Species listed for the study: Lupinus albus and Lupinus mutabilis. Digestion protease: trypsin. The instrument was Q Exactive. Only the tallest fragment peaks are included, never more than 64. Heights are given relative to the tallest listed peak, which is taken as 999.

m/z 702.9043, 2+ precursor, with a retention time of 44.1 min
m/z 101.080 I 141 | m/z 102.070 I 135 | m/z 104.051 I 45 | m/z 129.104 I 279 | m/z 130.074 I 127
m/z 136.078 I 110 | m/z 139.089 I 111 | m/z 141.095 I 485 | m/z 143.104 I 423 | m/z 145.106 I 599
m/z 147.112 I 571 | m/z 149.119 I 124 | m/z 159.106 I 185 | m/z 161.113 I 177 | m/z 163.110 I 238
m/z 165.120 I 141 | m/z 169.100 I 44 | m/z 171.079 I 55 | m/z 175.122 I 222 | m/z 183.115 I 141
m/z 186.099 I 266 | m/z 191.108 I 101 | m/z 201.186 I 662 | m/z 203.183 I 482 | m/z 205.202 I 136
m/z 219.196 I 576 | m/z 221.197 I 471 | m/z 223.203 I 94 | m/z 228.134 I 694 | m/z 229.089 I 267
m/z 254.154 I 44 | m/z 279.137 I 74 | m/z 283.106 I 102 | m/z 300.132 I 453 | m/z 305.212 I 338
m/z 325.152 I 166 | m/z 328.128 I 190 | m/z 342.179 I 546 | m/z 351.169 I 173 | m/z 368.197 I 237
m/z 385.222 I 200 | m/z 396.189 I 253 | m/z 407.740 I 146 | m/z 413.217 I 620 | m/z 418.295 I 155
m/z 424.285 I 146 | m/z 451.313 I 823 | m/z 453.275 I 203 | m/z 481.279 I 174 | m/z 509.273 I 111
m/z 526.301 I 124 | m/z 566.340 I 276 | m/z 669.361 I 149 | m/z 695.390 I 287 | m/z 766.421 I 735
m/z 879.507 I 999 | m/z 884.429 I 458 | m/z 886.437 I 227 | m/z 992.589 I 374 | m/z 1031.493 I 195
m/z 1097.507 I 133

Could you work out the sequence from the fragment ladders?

The precursor ion (m/z 702.9043, charge 2+) has a neutral mass of 1403.794 Da.

The y-ion series, read from the C-terminus, with a start of 19.018 (water plus a proton):
y1 451.313: +432.295 = K(+304.21)
y2 566.340: +115.027 = D
y3 695.390: +129.050 = E
y4 766.421: +71.031 = A
y5 879.507: +113.086 = L/I
y6 992.589: +113.082 = L/I
Whole peptide (MH+) minus the last y ion: 412.21 = a stretch that the mass alone does not identify

For the b series, read from the N-terminus and start from a proton (1.007):
b2 228.134: +227.127 = a gap that may be A + R, or L/I + N, or Q + V (this step gives no order)
b3 342.179: +114.045 = N
b4 413.217: +71.038 = A
b5 526.301: +113.084 = L/I

Sequence with mass gaps: [gap 227.127]NALLAEDK[+304.2054]. Mass does not tell L from I, so L stands for either.

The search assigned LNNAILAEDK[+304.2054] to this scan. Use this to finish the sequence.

LN weighs 227.127, for the gap of 227.127.
Peptide mass: 1403.793 Da (calculated).

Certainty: 0.99
Peak identities: 879.507: y5, 451.313: y1, 766.421: y4, 228.134: b2, 413.217: b4, 342.179: b3, 300.132: internal NNA, 992.589: y6, 305.212: whole tag, 695.390: y3, 566.340: y2, 396.189: b4-NH3, 325.152: b3-NH3, 526.301: b5, 509.273: b5-NH3